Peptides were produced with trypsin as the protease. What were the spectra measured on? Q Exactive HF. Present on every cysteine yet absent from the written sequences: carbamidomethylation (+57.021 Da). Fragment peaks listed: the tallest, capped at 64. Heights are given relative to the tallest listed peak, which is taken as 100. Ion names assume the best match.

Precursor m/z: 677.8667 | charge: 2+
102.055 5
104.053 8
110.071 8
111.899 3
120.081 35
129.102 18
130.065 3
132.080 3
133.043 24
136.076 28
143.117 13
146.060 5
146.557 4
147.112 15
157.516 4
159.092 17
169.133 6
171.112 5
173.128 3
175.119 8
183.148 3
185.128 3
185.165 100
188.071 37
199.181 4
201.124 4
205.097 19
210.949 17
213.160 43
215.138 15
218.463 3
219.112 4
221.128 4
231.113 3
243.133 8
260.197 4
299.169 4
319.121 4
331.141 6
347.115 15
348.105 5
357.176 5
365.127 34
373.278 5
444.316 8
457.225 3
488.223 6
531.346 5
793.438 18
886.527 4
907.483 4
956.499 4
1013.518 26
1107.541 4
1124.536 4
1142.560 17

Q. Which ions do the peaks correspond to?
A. 147.112 y1 +K | 260.197 y2 +L | 373.278 y3 +L | 444.316 y4 +A | 531.346 y5 +S | 793.438 y7 +DF | 956.499 y8 +Y | 1013.518 y9 +G | 1142.560 y10 +E | 213.160 b2 +VL | 129.102 y1-H2O | 1124.536 y10-H2O | 185.165 a2 | 185.128 int. AL | 215.138 int. LE-CO | 243.133 int. LE | 102.055 imm E | 120.081 imm F | 136.076 imm Y

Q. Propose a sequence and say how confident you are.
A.
#1 VLEGYDFSALLK (0.99)

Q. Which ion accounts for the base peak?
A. The m/z 185.165 peak is a2, meaning the first 2 residues (VL), charge 1+, minus CO.

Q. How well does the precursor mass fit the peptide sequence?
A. With a calculated m/z of 677.8663, the error comes to +0.6 ppm.

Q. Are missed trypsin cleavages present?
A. The peptide contains none.

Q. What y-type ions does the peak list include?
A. y1, y2, y3, y4, y5, y7, y8, y9 and y10.